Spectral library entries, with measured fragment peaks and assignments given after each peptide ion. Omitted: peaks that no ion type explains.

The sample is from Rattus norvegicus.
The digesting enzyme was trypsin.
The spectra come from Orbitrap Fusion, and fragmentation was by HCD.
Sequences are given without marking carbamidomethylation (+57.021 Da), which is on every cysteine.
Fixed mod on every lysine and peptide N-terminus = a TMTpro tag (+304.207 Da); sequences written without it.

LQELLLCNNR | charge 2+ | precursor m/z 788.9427
158.09 13 <y1-NH3>
175.12 59 <y1>
272.14 23 <y2-NH3>
289.16 15 <y2>
305.21 60 <intact tag>
371.19 22 <int. QEL>
386.18 33 <y3-NH3>
389.12 10 <int. CNN>
390.30 50 <a1>
403.20 20 <y3>
418.30 100 <b1>
484.28 14 <int. QELL>
518.36 7 <a2>
546.21 26 <y4-NH3>
546.36 48 <b2>
563.23 29 <y4>
647.40 13 <a3>
659.29 13 <y5-NH3>
675.40 83 <b3>
676.32 36 <y5>
780.43 28 <precursor-NH3 2+>
901.57 69 <b5>
902.49 71 <y7>
1014.65 24 <b6>
1031.53 32 <y8>
1141.58 8 <y9-H2O>
1142.56 18 <y9-NH3>
1159.59 77 <y9>
Probability correct: 99%

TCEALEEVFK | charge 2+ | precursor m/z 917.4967
120.08 5 <imm(F)>
305.21 42 <intact tag>
361.12 11 <int. CEA>
378.27 8 <a1>
406.26 26 <b1>
451.32 100 <y1>
538.30 5 <a2>
548.28 4 <b2-H2O>
566.29 12 <b2>
598.39 53 <y2>
667.34 9 <a3>
695.33 35 <b3>
697.46 18 <y3>
738.38 8 <a4>
766.37 46 <b4>
826.50 21 <y4>
851.46 7 <a5>
879.46 34 <b5>
955.54 14 <y5>
980.50 4 <a6>
1008.50 33 <b6>
1068.63 10 <y6>
1109.55 6 <a7>
1137.54 47 <b7>
1139.66 8 <y7>
1236.61 24 <b8>
1383.67 6 <b9>
Probability correct: 99%

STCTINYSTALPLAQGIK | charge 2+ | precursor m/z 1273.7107
136.08 4 <imm(Y)>
183.15 8 <int. LP-CO>
211.14 7 <int. LP>
282.18 7 <int. ALP>
305.21 22 <intact tag>
364.25 4 <a1>
392.25 24 <b1>
410.24 6 <int. PLAQ>
451.32 100 <y1>
465.30 3 <a2>
467.26 7 <int. PLAQG>
493.29 16 <b2>
564.40 15 <y2>
580.35 6 <int. PLAQGI>
621.42 58 <y3>
625.33 10 <a3>
653.32 28 <b3>
726.38 15 <a4>
731.47 5 <y4-H2O>
732.46 13 <y4-NH3>
736.36 11 <b4-H2O>
749.48 26 <y4>
754.37 52 <b4>
820.52 34 <y5>
839.46 16 <a5>
849.45 11 <b5-H2O>
867.46 41 <b5>
933.60 5 <y6>
953.50 7 <a6>
981.50 46 <b6>
1013.63 5 <y7-NH3>
1030.66 81 <y7>
1116.57 12 <a7>
1143.74 11 <y8>
1144.56 26 <b7>
1213.58 4 <b8-H2O>
1214.78 5 <y9>
1231.59 11 <b8>
1314.63 12 <b9-H2O>
1315.83 4 <y10>
1332.64 13 <b9>
1385.67 13 <b10-H2O>
1402.86 5 <y11>
1403.68 21 <b10>
1516.76 17 <b11>
Probability correct: 99%

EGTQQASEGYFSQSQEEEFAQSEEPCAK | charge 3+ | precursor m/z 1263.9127
120.08 8 <imm(F)>
136.08 3 <imm(Y)>
198.09 3 <int. SQ-H2O>
199.07 3 <int. SE-H2O>
216.10 10 <int. SQ>
217.08 3 <int. SE>
241.08 8 <int. EE-H2O>
258.09 5 <int. PC>
259.09 7 <int. EE>
305.21 9 <intact tag>
327.13 6 <int. SQE-H2O>
328.11 4 <int. SEE-H2O>
345.14 7 <int. SQE>
346.12 3 <int. SEE>
370.12 5 <int. EEE-H2O>
387.15 4 <int. QEE>
388.13 5 <int. EEE>
390.22 15 <y4 2+>
434.26 13 <b1>
451.32 38 <y1>
491.28 3 <b2>
522.36 22 <y2>
592.33 7 <b3>
682.39 10 <y3>
692.39 4 <a4>
720.38 13 <b4>
779.44 100 <y4>
848.44 24 <b5>
890.47 8 <y5-H2O>
908.48 9 <y5>
919.48 25 <b6>
988.50 3 <b7-H2O>
1006.51 11 <b7>
1019.52 3 <y6-H2O>
1037.52 6 <y6>
1117.54 3 <b8-H2O>
1124.56 18 <y7>
1135.55 12 <b8>
1192.57 7 <b9>
1235.59 3 <y8-NH3>
1252.61 4 <y8>
1323.65 6 <y9>
1327.64 6 <a10>
1355.64 10 <b10>
1502.71 6 <b11>
Probability correct: 99%

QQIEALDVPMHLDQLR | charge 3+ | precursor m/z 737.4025
175.12 27 <y1>
197.13 7 <int. VP>
223.16 7 <int. HL-CO>
229.12 10 <int. LD>
243.13 6 <int. IE>
251.15 8 <int. HL>
288.20 7 <y2>
300.16 9 <int. ALD>
305.21 20 <intact tag>
366.16 14 <int. PMH>
391.22 42 <y6 2+>
405.28 6 <a1>
416.26 43 <y3>
433.27 45 <b1>
505.27 20 <y8 2+>
531.29 25 <y4>
533.34 8 <a2>
554.80 7 <y9 2+>
561.33 91 <b2>
594.27 6 <int. PMHLD>
644.37 36 <y5>
646.42 6 <a3>
674.42 37 <b3>
722.33 7 <int. PMHLDQ>
781.43 26 <y6>
803.46 39 <b4>
874.49 34 <b5>
912.47 21 <y7>
1009.52 100 <y8>
1102.61 34 <b7>
1108.59 15 <y9>
1223.62 10 <y10>
Probability correct: 99%

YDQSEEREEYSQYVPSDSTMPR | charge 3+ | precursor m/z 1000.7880
136.08 12 <imm(Y)>
175.12 33 <y1>
255.14 33 <y2-NH3>
272.17 25 <y2>
300.12 9 <int. PSD>
305.21 21 <intact tag>
386.19 6 <y3-NH3>
445.71 7 <y8 2+>
583.30 21 <b2>
591.29 100 <y5>
711.36 7 <b3>
793.35 7 <y7>
890.40 53 <y8>
924.91 29 <b12 2+>
927.43 7 <b5>
972.94 13 <y16 2+>
989.47 11 <y9>
994.78 9 <precursor-H2O 3+>
1006.44 28 <b13 2+>
1037.46 17 <y17 2+>
1055.98 24 <b14 2+>
1152.53 10 <y10>
1201.01 11 <y20-NH3 2+>
1205.53 8 <b17 2+>
1209.53 26 <y20 2+>
1367.62 9 <y12>
1530.69 7 <y13>
Probability correct: 99%